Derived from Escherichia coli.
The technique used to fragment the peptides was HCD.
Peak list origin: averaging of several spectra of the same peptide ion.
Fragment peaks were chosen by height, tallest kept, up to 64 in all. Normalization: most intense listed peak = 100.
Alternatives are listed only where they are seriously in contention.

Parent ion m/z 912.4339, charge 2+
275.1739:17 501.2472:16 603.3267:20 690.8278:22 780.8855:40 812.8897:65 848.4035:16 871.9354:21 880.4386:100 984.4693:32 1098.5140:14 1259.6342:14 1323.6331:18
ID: AGAPFGPGANPM[Oxidation]HGRDQK - 0.90
Chemical formula: C77H118N26O24S
Calculated monoisotopic mass: 1822.8533 Da
Intensity explained: 95%
Protein's organism: Escherichia coli
Labelled peaks: 880.44: precursor-CH4SO 2+ | 812.89: y(15) 2+ | 780.89: y(15)-CH4SO 2+ | 984.47: y(8) | 690.83: y(13) 2+ | 603.33: y(5) | 1323.63: y(12) | 275.17: y(2) | 848.40: y(16) 2+ | 501.25: b(6) | 1098.51: y(9) | 1259.63: y(12)-CH4SO